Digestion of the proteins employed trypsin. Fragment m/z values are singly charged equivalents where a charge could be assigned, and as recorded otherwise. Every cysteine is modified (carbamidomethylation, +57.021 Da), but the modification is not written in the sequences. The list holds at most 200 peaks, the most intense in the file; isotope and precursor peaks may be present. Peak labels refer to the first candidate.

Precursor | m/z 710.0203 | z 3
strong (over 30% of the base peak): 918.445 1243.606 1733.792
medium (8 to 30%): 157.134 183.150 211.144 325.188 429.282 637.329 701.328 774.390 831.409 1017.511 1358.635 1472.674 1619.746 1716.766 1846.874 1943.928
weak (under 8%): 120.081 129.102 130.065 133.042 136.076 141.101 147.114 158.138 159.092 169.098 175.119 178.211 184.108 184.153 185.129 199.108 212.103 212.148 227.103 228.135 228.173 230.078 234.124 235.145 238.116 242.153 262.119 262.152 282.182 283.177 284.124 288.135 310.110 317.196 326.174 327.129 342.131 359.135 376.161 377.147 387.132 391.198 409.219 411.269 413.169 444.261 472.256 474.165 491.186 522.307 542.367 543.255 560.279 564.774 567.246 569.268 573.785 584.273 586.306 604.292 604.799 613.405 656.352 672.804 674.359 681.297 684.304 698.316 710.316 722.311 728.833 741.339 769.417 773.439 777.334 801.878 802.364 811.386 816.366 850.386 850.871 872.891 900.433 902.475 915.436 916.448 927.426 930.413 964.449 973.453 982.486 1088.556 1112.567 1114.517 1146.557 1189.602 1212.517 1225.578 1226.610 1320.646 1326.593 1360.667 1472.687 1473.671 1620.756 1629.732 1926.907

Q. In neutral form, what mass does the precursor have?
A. 2127.039 Da. Working: subtract the proton mass 1.00728 from the m/z, then multiply by 3.

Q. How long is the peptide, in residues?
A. Its length is 19 residues.

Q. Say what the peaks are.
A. 175.12 y1 +R | 262.15 y2 +S | 409.22 y3 +F | 522.31 y4 +I | 637.33 y5 +D | 774.39 y6 +H | 831.41 y7 +G | 918.45 y8 +S | 1017.51 y9 +V | 1146.56 y10 +E | 573.79 y10(2+) | 1243.61 y11 +P | 1358.64 y12 +D | 1472.67 y13 +N | 1619.75 y14 +F | 1733.79 y15 +N | 1846.87 y16 +I | 1943.93 y17 +P | 185.13 b2 +AL | 282.18 b3 +P | 900.43 y8-H2O | 564.77 y10-H2O(2+) | 1716.77 y15-NH3 | 915.44 y16-NH3(2+) | 1926.91 y17-NH3 | 157.13 a2 | 183.15 int LP-CO | 199.11 int PE-CO | 211.14 int LP | 227.10 int PE | 228.14 int IN | 230.08 int ND | 234.12 int NF-CO | 262.12 int NF | 325.19 int PIN | 327.13 int NDP | 342.13 int DPE | 376.16 int NFN | 377.15 int FND | 472.26 int PINF | 491.19 int NFND | 701.33 int PINFND | 120.08 imm(F) | 158.14 a2 13C | 184.15 int LP-CO 13C | 212.15 int LP 13C | 1473.67 y13 13C | 1620.76 y14 13C

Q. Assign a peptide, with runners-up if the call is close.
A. ALPINFNDPEVSGHDIFSR (almost certain)